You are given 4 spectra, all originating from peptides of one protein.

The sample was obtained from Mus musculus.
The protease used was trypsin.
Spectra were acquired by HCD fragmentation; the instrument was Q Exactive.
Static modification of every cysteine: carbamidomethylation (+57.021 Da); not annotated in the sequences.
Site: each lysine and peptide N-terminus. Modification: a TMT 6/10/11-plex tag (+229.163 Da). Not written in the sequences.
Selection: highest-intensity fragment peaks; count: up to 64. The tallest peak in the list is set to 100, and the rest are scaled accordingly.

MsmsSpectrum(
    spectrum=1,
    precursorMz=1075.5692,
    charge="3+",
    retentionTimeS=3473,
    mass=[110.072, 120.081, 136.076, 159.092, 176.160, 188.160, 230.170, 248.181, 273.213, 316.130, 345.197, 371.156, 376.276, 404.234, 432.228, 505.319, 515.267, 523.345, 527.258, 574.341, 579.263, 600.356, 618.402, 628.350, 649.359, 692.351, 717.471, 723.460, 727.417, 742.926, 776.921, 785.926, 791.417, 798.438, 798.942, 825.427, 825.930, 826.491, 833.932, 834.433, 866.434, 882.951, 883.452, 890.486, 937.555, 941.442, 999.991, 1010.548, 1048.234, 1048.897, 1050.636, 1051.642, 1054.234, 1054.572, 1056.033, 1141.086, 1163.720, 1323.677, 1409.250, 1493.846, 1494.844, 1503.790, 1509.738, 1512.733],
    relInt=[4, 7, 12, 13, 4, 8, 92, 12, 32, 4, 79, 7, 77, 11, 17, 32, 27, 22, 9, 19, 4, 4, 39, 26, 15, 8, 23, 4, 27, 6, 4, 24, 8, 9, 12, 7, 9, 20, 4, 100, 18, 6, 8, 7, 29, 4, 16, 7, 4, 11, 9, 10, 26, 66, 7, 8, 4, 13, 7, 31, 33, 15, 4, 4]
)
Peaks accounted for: y1 (376.276), y2 (505.319), y3 (618.402), y4 (717.471), y6 (937.555), y7 (1050.636), y8 (1163.720), y12 (1493.846), y17²⁺ (1010.548), b1 (345.197), b2 (432.228), b3 (579.263), b4 (692.351), b5 (791.417), b6 (890.486), b13²⁺ (866.434), b3-CH4SO (515.267), b4-CH4SO (628.350), b5-CH4SO (727.417), b6-CH4SO (826.491), a2 (404.234), p-CH4SO³⁺ (1054.234), int PASD (371.156), Imm-Y (136.076), Imm-W (159.092), tag ion (230.170), y7 isotope (1051.642), p-CH4SO³⁺ isotope (1054.572), y12 isotope (1494.844)
First choice: DSM[Oxidation]IVVWERPASDGGSEILGYVLEK
Chance of being right: 0.99

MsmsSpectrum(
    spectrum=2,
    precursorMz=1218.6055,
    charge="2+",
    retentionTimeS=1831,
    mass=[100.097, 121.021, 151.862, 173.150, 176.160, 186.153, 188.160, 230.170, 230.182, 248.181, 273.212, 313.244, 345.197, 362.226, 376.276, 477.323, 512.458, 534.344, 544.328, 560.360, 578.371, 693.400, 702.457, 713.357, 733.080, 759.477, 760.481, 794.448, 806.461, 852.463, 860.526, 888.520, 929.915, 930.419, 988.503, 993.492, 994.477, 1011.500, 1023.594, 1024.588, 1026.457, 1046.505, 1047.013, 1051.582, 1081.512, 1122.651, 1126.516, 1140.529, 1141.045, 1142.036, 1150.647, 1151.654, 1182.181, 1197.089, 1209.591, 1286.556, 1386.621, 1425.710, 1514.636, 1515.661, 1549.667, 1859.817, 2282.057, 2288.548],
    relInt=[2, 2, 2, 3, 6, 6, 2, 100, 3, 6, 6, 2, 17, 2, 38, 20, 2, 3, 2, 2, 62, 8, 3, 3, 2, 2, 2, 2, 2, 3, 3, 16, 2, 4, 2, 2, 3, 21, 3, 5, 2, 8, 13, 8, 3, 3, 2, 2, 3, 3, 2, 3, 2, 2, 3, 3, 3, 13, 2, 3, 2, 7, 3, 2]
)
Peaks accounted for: y1 (376.276), y2 (477.323), y3 (578.371), y4 (693.400), y5 (794.448), y7 (1011.500), y8 (1126.516), y9 (1286.556), y14²⁺ (1046.505), b1 (345.197), b2 (702.457), b3 (759.477), b4 (888.520), b5 (1051.582), b6 (1150.647), b8 (1425.710), b8²⁺ (713.357), b12²⁺ (929.915), y3-H2O (560.360), y7-H2O (993.492), y7-NH3 (994.477), a4 (860.526), a5 (1023.594), a6 (1122.651), p-H2O²⁺ (1209.591), int KGE (544.328), tag ion (230.170), b12²⁺ isotope (930.419), y14²⁺ isotope (1047.013), b6 isotope (1151.654)
First choice: DKGEYVCDCGTDTTK
Chance of being right: 0.99

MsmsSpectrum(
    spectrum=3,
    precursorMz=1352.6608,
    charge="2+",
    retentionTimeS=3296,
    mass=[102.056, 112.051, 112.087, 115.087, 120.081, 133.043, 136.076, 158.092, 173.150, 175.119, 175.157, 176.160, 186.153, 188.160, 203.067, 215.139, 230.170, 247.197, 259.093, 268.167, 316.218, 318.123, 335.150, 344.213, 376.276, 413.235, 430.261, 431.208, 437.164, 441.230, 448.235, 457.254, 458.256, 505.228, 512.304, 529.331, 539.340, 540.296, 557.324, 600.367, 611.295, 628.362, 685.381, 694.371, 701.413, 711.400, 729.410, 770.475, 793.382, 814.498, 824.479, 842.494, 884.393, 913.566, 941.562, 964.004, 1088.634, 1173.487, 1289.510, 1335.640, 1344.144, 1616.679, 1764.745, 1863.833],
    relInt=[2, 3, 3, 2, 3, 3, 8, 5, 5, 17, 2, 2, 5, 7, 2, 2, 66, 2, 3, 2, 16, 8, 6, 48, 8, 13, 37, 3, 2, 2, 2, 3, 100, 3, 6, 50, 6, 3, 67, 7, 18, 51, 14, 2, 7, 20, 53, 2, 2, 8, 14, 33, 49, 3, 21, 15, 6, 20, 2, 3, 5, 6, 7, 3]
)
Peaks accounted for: y1 (175.119), y2 (335.150), y3 (448.235), y4 (611.295), y7 (884.393), y10 (1173.487), y14 (1616.679), b1 (344.213), b2 (458.256), b3 (557.324), b4 (628.362), b5 (729.410), b6 (842.494), b7 (941.562), b8 (1088.634), y1-NH3 (158.092), y2-NH3 (318.123), y3-NH3 (431.208), b2-NH3 (441.230), b3-NH3 (540.296), b5-H2O (711.400), b6-H2O (824.479), a1 (316.218), a2 (430.261), a3 (529.331), a4 (600.367), a5 (701.413), a6 (814.498), a7 (913.566), p-NH3²⁺ (1344.144), int DS (203.067), int TL (215.139), int SGEY (437.164), Imm-E (102.056), Imm-R-NH3 (112.087), Imm-F (120.081), Imm-C(cam) (133.043), Imm-Y (136.076), tag ion (230.170)
First choice: NNVATLVFTQVDSSDSGEYICR
Chance of being right: 0.99

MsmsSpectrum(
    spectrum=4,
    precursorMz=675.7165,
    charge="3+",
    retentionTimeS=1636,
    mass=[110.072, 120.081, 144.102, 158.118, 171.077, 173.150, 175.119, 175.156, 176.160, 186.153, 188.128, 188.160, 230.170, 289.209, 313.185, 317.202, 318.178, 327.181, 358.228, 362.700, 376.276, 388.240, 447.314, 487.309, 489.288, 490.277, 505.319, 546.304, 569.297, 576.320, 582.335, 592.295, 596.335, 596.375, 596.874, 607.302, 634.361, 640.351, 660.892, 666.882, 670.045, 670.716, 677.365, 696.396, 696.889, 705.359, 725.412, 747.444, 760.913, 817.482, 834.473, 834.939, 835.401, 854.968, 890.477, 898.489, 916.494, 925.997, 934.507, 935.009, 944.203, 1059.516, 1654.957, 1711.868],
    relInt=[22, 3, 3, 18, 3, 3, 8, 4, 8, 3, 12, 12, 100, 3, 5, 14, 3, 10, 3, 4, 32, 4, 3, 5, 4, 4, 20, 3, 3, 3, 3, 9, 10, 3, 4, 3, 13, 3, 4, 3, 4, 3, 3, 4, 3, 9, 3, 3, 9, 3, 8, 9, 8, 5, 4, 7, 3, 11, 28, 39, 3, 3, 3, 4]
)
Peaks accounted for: y1 (376.276), y2 (505.319), y3 (634.361), y4 (747.444), y5 (834.473), y6²⁺ (596.375), y7²⁺ (660.892), y8²⁺ (725.412), y11²⁺ (854.968), b1 (317.202), b2 (388.240), b3 (489.288), b4 (576.320), b5 (705.359), b7²⁺ (596.335), b9²⁺ (696.396), b10²⁺ (760.913), y2-H2O (487.309), a1 (289.209), a5 (677.365), p-NH3³⁺ (670.045), tag ion (230.170), y6²⁺ isotope (596.874)
First choice: SATSEEKSLEEK
Chance of being right: 0.99

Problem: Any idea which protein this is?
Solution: Titin (Ttn, A2ASS6).